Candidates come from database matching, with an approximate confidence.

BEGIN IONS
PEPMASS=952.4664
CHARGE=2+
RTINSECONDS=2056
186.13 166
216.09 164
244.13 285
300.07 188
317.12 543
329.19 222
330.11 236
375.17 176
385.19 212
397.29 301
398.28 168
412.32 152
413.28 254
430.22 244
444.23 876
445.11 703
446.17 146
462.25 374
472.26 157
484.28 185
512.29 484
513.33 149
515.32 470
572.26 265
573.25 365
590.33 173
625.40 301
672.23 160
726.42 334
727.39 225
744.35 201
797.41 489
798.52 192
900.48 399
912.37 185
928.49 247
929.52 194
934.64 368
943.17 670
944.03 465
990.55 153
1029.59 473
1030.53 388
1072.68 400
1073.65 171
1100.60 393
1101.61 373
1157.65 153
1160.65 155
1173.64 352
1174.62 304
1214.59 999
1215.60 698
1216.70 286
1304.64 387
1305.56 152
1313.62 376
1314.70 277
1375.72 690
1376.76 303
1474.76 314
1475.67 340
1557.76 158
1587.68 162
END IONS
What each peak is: 444.23 is y4, 515.32 is y5, 744.35 is y7, 900.48 is y9, 1072.68 is y11, 1173.64 is y12, 1304.64 is y13, 1375.72 is y14, 1474.76 is y15, 1587.68 is y16, 186.13 is b2, 317.12 is b3, 430.22 is b4, 1160.65 is b12, 1557.76 is b16, 329.19 is y3-H2O, 726.42 is y7-H2O, 300.07 is b3-NH3, 412.32 is b4-H2O, 413.28 is b4-NH3, 512.29 is b5-NH3, 572.26 is a6, 943.17 is parent-H2O(2+), 513.33 is b5-NH3 iso1, 1073.65 is y11 iso1, 1174.62 is y12 iso1, 1305.56 is y13 iso1, 1376.76 is y14 iso1, 1475.67 is y15 iso1
Peptide call: QGMIVAMTGDGVNDAPSIK
Confidence: high, 99%
Modified residues: none | Theoretical neutral mass: 1902.9179 Da | Precursor mass error: +0.2 ppm | Share of listed intensity explained: 46% | Bonds covered: 12 of 18 | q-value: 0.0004 | Precursor neutral mass: 1902.918 Da | Order not shown by the fragments: Q1-G2, G9-D10, G11-V12, N13-D14, S17-K19

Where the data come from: Sample details: organism: enrichment culture (Acetobacterium wieringae and Comamonas sp.); material: cells; medium: H2/bicarbonate minimal medium; treatment: no isoprene; time: 10 days. Digestion of the proteins employed trypsin. Instrument: Orbitrap Fusion Lumos; fragmentation: HCD. Fragment m/z values are accurate only to about 0.5.